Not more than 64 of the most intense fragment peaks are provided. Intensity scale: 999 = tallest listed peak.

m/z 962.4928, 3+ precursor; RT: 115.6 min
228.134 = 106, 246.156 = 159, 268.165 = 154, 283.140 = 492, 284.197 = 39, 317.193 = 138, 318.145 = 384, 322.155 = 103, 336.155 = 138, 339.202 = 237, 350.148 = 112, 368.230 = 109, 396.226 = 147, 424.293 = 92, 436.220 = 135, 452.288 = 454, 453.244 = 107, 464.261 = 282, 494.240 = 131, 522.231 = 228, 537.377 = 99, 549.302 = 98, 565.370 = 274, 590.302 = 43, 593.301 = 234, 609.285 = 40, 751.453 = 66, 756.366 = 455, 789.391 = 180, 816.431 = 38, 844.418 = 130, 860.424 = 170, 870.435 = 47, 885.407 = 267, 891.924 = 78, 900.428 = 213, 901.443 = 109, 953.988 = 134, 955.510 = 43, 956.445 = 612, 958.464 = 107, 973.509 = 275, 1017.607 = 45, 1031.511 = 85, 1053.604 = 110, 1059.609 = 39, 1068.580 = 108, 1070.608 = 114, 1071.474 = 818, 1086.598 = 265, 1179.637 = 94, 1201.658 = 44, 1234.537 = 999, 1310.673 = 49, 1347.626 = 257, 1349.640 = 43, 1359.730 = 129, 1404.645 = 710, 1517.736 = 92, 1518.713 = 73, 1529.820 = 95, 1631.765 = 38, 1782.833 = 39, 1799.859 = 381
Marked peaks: y2 +AR at 246.156 | y3 +A at 317.193 | y4 +F at 464.261 | y5 +E at 593.301 | y6 +Y at 756.366 | y7 +E at 885.407 | y8 +A at 956.445 | y9 +D at 1071.474 | y10 +Y at 1234.537 | y11 +L at 1347.626 | y12 +G at 1404.645 | y13 +L at 1517.736 | y14 +N at 1631.765 | y16 +PA at 1799.859 | y16++ at 900.428 | b3 +ATY at 336.155 | b4 +W at 522.231 | b7 +PGI at 789.391 | b8 +A at 860.424 | b9 +L at 973.509 | b10 +I at 1086.598 | y16-NH3 at 1782.833 | y16-NH3++ at 891.924 | b3-H2O at 318.145 | b9-H2O at 955.510 | b10-H2O at 1068.580 | a4 at 494.240 | internal NL at 228.134 | internal PGI at 268.165 | internal PAN at 283.140 | internal LGL at 284.197 | internal YW-CO at 322.155 | internal PGIA at 339.202 | internal YW at 350.148 | internal IPAN at 396.226 | internal PGIAL at 452.288 | internal PANLG at 453.244 | internal PGIALI at 565.370
Top hit: ATYWPGIALIPANLGLYDAEYEFAAR
Confidence: 0.90
Other possibilities: n/a
Molecular formula: C137H197N31O38
Mass error: +4.5 ppm
Share of listed intensity explained: 82%
Bond coverage: 19 of 25
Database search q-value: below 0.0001
Source protein: Cobyrinic acid a,c-diamide synthase (Pden_5035, A1BC51)
Residues: 188-213
Organism: Paracoccus denitrificans
Order not shown by the fragments: A1-Y3, P5-I7, P11-A12, A25-R26

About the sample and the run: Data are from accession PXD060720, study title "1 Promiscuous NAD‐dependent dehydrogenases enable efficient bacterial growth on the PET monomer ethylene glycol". This sample is of Paracoccus denitrificans SD1 origin. Experimental condition: material: cells. Protease for the digest: trypsin. Precursors were fragmented using HCD; instrument: Orbitrap Exploris 480.